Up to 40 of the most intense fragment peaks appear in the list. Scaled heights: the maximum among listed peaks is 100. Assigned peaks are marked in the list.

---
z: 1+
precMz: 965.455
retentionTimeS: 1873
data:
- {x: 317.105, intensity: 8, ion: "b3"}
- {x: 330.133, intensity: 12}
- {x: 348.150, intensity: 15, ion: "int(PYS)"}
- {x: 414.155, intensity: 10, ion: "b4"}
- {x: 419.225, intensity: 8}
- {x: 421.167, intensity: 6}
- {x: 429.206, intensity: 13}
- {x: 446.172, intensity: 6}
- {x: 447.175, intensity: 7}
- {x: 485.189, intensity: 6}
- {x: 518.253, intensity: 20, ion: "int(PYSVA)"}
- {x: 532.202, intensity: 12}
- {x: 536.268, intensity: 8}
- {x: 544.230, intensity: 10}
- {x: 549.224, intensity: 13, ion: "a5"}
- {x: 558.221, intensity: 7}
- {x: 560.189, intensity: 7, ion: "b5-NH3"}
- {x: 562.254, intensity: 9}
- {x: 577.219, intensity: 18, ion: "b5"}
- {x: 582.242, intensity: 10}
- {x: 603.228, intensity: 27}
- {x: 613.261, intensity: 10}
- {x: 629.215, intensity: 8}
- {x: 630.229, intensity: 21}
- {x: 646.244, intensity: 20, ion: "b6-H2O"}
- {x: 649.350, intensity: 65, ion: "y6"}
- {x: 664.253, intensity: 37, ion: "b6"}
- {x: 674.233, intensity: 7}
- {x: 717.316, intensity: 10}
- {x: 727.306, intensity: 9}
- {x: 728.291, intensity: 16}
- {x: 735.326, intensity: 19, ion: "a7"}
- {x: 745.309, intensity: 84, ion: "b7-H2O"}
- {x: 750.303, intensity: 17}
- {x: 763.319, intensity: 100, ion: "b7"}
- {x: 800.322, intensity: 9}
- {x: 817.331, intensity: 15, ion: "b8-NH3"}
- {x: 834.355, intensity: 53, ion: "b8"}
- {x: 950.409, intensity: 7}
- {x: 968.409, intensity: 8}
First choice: NSDPYSVAL, 0.99
Modified residues: none
Monoisotopic mass: 964.4502 Da
Matched intensity: 65%
Bond coverage: 6 of 8
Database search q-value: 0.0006
Protein's organism: Homo sapiens

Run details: Organism(s): Homo sapiens. Experimental condition: material: pleural effusion cells; clinical group: epithelioid malignant pleural mesothelioma; extract: HLA class I peptides (W6/32 immunoprecipitation). There was no protease digestion in this experiment. For these measurements the instrument was Bruker Daltonics timsTOF series.